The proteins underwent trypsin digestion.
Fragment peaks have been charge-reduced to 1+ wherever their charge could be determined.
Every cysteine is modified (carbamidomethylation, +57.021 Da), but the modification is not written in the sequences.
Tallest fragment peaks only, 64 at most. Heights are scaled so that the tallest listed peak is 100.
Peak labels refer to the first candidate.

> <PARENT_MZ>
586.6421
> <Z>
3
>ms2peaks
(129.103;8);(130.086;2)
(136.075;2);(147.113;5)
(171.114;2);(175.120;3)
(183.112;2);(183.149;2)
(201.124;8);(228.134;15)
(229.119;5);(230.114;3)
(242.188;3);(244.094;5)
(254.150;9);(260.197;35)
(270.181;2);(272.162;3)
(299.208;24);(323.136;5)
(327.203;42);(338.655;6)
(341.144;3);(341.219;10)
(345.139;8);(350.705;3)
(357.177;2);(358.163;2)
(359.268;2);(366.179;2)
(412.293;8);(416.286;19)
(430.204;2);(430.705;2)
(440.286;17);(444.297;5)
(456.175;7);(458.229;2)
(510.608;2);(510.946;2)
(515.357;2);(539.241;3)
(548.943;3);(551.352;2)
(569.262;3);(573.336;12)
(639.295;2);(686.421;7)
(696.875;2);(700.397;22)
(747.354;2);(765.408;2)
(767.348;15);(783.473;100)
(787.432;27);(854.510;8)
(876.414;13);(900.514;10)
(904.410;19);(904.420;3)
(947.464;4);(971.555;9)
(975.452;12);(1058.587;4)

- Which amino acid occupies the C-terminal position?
  Arginine, R.

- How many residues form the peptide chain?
  15 residues in total.

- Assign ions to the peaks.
  175.120 is y1; 201.124 is a2; 229.119 is b2; 270.181 is int(LVG); 366.179 is b3; 444.297 is y4; 510.608 is y13+++; 510.946 is y13+++ isotope; 539.241 is int(HCLQ); 573.336 is y5; 639.295 is b5; 686.421 is y6; 696.875 is y12++; 765.408 is y13++; 767.348 is b6; 783.473 is y7; 854.510 is y8; 876.414 is a7; 904.410 is b7; 975.452 is b8

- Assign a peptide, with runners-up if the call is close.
  LDHCLQHAPLELVGR
Estimated confidence: almost certain